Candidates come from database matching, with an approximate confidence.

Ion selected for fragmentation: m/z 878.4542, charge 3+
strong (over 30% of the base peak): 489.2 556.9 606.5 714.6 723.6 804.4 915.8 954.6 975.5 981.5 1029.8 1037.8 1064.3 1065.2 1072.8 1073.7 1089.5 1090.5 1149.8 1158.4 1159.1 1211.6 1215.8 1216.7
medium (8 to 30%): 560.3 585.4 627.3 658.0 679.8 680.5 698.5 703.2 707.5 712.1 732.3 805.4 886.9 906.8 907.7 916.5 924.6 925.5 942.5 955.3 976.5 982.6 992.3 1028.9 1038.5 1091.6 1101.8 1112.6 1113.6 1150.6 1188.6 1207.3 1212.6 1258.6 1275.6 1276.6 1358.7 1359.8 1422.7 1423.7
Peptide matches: {"IRVEEPTVGMVFSVNNGPFAGLDGK": "99%"}
Formula: C117H185N31O36S | Calculated mass: 2632.3319 Da | Error: +3.4 ppm | From protein: Large ribosomal subunit assembly factor BipA (bipA, A0A150WCS3) | Location: 302-326 | Measured neutral mass: 2632.341 Da | Order not fixed by the main ion series: I1-E5, P6-V8, P18-F19, G24-K25
Peak identities:
489.2  y5
556.9  b10++
560.3  y6
606.5  b11++
627.3  b5
679.8  b12++
712.1  y14++
723.6  b13++
804.4  y8
805.4  y8 iso1
886.9  b16++
915.8  b17++
924.6  b8
975.5  y10
976.5  y10 iso1
981.5  b9
982.6  b9 iso1
1037.8  b19++
1089.5  y11
1090.5  y11 iso1
1101.8  b21++
1112.6  b10
1113.6  b10 iso1
1158.4  b22++
1188.6  y12
1211.6  b11
1212.6  b11 iso1
1215.8  b23++
1258.6  y13-NH3
1275.6  y13
1276.6  y13 iso1
1358.7  b12
1359.8  b12 iso1
1422.7  y14
1423.7  y14 iso1

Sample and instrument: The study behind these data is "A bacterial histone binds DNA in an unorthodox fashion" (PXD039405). Recorded for this sample: organism: Bdellovibrio bacteriovorus; material: cells; extract: sucrose gradient top fraction (soluble cytosolic proteins); method: LTQ Orbitrap Velos, CID, 120 min stepped gradient. Cleavage enzyme: trypsin. MS2 fragmentation method: CID. Fragment tolerance: 0.5 m/z.